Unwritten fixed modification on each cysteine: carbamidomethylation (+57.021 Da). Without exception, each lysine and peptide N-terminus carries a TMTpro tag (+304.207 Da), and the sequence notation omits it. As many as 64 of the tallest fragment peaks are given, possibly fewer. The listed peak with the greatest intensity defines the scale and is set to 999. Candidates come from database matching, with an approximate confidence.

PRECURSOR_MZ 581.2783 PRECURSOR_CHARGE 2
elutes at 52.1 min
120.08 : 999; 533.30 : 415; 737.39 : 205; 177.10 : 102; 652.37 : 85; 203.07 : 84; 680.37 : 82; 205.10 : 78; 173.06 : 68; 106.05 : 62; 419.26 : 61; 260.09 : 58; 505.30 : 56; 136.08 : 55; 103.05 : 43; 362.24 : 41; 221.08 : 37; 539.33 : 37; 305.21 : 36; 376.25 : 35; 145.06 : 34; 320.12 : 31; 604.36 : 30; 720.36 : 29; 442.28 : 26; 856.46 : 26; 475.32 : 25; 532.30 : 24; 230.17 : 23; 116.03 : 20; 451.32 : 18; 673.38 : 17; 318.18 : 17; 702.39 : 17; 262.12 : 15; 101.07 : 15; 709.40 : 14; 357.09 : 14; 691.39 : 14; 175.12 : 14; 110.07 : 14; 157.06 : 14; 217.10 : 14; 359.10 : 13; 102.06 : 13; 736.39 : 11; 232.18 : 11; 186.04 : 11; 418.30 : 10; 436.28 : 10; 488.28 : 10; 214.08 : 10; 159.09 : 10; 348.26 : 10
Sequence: GGNFGFGDS - 99%
Modifications: only the fixed ones; Formula: C45[13C]7H73N11[15N]2O17; Monoisotopic mass: 1160.5423 Da; Intensity explained: 80%; Backbone bonds with an ion: 7 of 8; From protein: Heterogeneous nuclear ribonucleoproteins A2/B1 (HNRNPA2B1, P22626); Location: 204-212; Species: Homo sapiens; Neutral mass: 1160.542 Da
Matched peaks:
  120.08 immonium F
  533.30 b3
  737.39 b5
  177.10 FG-CO internal
  652.37 a4
  203.07 y2-H2O
  680.37 b4
  205.10 FG internal
  173.06 GD internal
  106.05 y1
  419.26 b2
  260.09 y3-H2O
  505.30 a3
  362.24 b1
  221.08 y2
  305.21 intact tag
  145.06 GD-CO internal
  320.12 FGD internal
  720.36 b5-NH3
  262.12 NF internal
  709.40 a5

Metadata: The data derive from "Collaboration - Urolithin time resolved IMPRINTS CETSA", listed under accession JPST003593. The sample was obtained from Homo sapiens. Sample conditions: strain: HEK293; material: cells; fraction: 8. The peptides result from digestion with trypsin. Tandem mass spectra were obtained on Q Exactive by means of HCD fragmentation.